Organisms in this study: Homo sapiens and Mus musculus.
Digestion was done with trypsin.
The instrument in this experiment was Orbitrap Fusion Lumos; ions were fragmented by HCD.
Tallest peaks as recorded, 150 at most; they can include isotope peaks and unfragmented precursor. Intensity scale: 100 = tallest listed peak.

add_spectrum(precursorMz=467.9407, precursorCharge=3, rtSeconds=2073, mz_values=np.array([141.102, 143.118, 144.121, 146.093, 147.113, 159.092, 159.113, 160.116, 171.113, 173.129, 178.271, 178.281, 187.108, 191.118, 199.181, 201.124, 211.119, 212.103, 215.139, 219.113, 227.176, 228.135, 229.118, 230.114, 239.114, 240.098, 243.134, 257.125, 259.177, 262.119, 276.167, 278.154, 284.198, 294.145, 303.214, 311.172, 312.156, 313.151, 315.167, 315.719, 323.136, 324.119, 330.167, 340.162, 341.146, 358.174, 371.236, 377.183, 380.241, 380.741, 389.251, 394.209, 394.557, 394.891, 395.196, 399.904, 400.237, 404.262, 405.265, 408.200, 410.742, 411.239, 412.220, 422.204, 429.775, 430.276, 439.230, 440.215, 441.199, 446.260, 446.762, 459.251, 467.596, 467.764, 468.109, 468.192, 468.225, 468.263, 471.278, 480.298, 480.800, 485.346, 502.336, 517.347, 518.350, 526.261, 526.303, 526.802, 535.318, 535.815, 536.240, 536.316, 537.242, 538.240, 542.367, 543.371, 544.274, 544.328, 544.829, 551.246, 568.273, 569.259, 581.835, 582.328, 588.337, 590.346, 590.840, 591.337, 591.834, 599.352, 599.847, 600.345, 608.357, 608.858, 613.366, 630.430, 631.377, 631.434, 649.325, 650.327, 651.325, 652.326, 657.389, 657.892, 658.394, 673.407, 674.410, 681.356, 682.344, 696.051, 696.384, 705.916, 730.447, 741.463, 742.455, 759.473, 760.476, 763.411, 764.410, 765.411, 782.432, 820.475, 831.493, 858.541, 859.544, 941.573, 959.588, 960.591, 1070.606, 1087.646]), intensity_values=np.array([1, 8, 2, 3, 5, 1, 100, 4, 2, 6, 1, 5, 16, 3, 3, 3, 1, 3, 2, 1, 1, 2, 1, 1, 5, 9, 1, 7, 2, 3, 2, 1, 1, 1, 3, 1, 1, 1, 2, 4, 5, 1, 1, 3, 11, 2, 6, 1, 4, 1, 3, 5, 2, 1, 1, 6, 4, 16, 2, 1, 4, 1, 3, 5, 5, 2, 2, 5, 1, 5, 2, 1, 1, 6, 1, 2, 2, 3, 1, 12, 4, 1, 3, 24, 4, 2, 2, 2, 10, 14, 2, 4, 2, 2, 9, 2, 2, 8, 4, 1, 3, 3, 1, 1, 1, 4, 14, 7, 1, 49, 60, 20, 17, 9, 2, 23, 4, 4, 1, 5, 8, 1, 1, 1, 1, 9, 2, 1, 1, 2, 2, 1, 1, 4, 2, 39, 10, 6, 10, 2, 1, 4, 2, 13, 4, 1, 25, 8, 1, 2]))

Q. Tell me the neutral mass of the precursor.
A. Evaluating 3 × (m/z − 1.00728) gives 1400.800 Da.

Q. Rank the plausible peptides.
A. SVQQTVELLTRK [99%]

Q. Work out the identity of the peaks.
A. y1 at 147.11, a2 at 159.11, a2 13C at 160.12, internal TV-CO at 173.13, b2 at 187.11, internal LL-CO at 199.18, internal TV at 201.12, internal QT-H2O at 212.10, internal LT at 215.14, internal LL at 227.18, internal VQ at 228.14, internal VE at 229.12, internal QT at 230.11, internal EL at 243.13, internal QQ at 257.13, y4 2+ at 259.18, y2 at 303.21, internal TVE-H2O at 312.16, b3 at 315.17, y5 2+ at 315.72, internal TVE at 330.17, internal QQT-H2O at 340.16, internal QQT at 358.17, y6-H2O 2+ at 371.24, y6 2+ at 380.24, y6 2+ 13C at 380.74, y3 at 404.26, y3 13C at 405.27, y7 2+ at 429.78, y7 2+ 13C at 430.28, y8 2+ at 480.30, y8 2+ 13C at 480.80, y4 at 517.35, y4 13C at 518.35, b5-H2O at 526.26, y9-H2O 2+ at 535.32, y9-NH3 2+ at 535.82, y9-NH3 2+ 13C at 536.32, b5 at 544.27, y9 2+ at 544.33, y9 2+ 13C at 544.83, y10-H2O 2+ at 599.35, y10-NH3 2+ at 599.85, y10-NH3 2+ 13C at 600.35, y10 2+ at 608.36, y10 2+ 13C at 608.86, y5 at 630.43, y5 13C at 631.43, y11 2+ at 657.89, y11 2+ 13C at 658.39, y6-H2O at 741.46, y6 at 759.47, y6 13C at 760.48, y7 at 858.54, y7 13C at 859.54, y8-H2O at 941.57, y8 at 959.59, y8 13C at 960.59, y9 at 1087.65

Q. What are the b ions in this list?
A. b2, b3 and b5.